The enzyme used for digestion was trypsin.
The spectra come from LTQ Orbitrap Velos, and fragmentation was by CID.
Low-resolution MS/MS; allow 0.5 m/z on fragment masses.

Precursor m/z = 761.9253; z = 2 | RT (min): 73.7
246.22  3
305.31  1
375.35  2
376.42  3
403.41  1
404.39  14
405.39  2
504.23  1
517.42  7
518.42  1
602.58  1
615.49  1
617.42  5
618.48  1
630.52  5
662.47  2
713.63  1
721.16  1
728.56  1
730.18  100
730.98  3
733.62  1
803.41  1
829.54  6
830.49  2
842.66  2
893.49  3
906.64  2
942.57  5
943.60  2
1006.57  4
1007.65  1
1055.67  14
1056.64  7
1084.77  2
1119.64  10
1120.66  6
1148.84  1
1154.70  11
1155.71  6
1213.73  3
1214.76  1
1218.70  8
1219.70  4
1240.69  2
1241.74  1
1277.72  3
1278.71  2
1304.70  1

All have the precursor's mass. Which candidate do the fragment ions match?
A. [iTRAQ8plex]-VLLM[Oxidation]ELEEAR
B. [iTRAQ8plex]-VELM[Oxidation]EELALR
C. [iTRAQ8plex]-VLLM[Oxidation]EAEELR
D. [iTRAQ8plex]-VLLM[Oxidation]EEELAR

[iTRAQ8plex]-VLLM[Oxidation]ELEEAR, listed as A.

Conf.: very strong, 99%
Fragment matches: y2 246.22 | y3 375.35 | a1 376.42 | b1 404.39 | b1 isotope 405.39 | b2 517.42 | b2 isotope 518.42 | y5 617.42 | y5 isotope 618.48 | b3 630.52 | y7 893.49 | b5 906.64 | y8 1006.57 | y8 isotope 1007.65 | y9 1119.64 | y9 isotope 1120.66 | b8 1277.72 | b8 isotope 1278.71